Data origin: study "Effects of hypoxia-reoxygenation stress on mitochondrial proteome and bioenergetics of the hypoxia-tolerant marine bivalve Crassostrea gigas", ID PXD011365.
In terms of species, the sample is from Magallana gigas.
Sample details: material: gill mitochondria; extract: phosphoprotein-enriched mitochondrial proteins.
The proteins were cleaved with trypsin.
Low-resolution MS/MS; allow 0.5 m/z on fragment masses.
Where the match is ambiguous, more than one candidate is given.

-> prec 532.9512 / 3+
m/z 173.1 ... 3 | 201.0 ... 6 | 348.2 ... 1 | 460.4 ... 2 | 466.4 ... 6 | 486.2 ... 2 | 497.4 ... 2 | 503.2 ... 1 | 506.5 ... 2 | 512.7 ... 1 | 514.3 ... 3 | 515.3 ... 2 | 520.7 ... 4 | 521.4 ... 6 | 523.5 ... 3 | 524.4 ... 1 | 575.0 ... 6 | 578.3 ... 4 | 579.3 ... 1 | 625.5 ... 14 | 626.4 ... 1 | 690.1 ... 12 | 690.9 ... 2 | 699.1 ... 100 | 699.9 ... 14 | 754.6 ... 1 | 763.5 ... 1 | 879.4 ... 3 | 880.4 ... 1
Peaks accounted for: a(2) = 173.1; b(2) = 201.0; y(12)(3+) = 466.4; y(10)(2+) = 575.0; y(11)(2+) = 625.5; y(12)-18(2+) = 690.1; y(12)(2+) = 699.1
First choice: AEFTANQEHLPVLK (good)
Monoisotopic mass: 1595.8308 Da | Precursor mass error: +0.6 ppm | Bonds covered: 3 of 13 | Residues whose order the peaks leave open: A1-E2, A5-K14